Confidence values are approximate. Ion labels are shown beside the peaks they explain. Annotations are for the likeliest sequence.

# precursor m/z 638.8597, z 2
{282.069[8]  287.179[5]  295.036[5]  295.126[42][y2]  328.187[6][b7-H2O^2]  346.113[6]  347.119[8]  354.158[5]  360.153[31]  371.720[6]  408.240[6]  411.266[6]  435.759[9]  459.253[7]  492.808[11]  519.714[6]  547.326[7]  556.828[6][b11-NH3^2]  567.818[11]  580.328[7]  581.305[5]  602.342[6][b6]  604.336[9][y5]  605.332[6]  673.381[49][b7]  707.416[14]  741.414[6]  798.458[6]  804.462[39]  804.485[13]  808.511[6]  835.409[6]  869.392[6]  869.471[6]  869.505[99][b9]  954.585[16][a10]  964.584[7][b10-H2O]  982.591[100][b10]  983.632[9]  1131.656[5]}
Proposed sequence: KIASTTAPVIFE
Chance of being right: 0.65
Close rivals: none of these, 0.35

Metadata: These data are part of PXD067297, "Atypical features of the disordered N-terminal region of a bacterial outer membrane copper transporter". The sample was sourced from Caulobacter vibrioides NA1000. Sample conditions: strain: NA1000; medium: PYE. Proteolysis was carried out with trypsin. Recorded on timsTOF Pro.